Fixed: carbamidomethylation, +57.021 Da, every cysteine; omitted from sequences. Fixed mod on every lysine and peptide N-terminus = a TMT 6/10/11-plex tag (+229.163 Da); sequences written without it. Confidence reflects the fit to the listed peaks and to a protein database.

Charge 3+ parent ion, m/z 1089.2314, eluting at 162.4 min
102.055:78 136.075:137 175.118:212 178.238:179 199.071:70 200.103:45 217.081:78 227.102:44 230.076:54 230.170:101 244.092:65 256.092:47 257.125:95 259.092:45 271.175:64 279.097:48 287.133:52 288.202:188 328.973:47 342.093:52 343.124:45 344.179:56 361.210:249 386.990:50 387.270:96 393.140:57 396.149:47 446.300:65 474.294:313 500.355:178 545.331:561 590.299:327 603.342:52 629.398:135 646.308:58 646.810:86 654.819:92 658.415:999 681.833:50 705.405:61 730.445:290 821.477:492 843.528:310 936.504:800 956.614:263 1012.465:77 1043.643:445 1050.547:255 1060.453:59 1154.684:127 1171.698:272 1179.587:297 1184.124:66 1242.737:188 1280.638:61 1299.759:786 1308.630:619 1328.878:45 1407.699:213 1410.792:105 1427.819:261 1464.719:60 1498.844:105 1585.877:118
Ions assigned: 102.055 is imm E | 136.075 is imm Y | 175.118 is y1 | 199.071 is internal-SE-H2O | 200.103 is internal-AQ | 217.081 is internal-SE | 230.076 is internal-DN | 230.170 is tag ion | 244.092 is internal-NE | 257.125 is internal-AQG | 259.092 is internal-EE | 271.175 is y2-NH3 | 279.097 is internal-YD | 287.133 is internal-SAQ | 288.202 is y2 | 344.179 is internal-LTE | 361.210 is b1 | 387.270 is y3 | 393.140 is internal-YDN | 446.300 is a2 | 474.294 is b2 | 500.355 is y4 | 545.331 is b3 | 629.398 is y5 | 658.415 is b4 | 705.405 is y13-H2O²⁺ | 730.445 is y6 | 821.477 is b5 | 843.528 is y7 | 936.504 is b6 | 956.614 is y8 | 1043.643 is y9 | 1050.547 is b7 | 1154.684 is y10-NH3 | 1171.698 is y10 | 1179.587 is b8 | 1242.737 is y11 | 1280.638 is a9 | 1299.759 is y12 | 1308.630 is b9 | 1407.699 is b10 | 1410.792 is y13-NH3 | 1427.819 is y13 | 1464.719 is b11 | 1498.844 is y14 | 1585.877 is y15
Top candidate: MIALYDNEEVGSESAQGAQSLLTELVLR
Confidence: near certain
Chemical formula: C138[13C]4H234N35[15N]O49S; Calculated monoisotopic mass: 3264.6751 Da; Intensity explained: 88%; Cleavages seen: 26 of 27; Protein's organism: Felis catus

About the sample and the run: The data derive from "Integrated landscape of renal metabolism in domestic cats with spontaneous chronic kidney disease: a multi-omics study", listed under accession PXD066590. Organism(s): Felis catus. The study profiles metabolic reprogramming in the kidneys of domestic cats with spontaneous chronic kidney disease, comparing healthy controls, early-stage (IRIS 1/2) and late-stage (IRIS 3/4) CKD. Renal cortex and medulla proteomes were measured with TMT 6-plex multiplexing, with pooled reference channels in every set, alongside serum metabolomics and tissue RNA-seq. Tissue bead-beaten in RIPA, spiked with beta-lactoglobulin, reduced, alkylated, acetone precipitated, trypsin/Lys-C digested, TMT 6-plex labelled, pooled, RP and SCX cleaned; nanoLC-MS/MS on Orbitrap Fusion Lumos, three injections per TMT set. The sample: material: kidney cortex. Enzyme used for proteolysis: trypsin. Spectra from Orbitrap Fusion Lumos.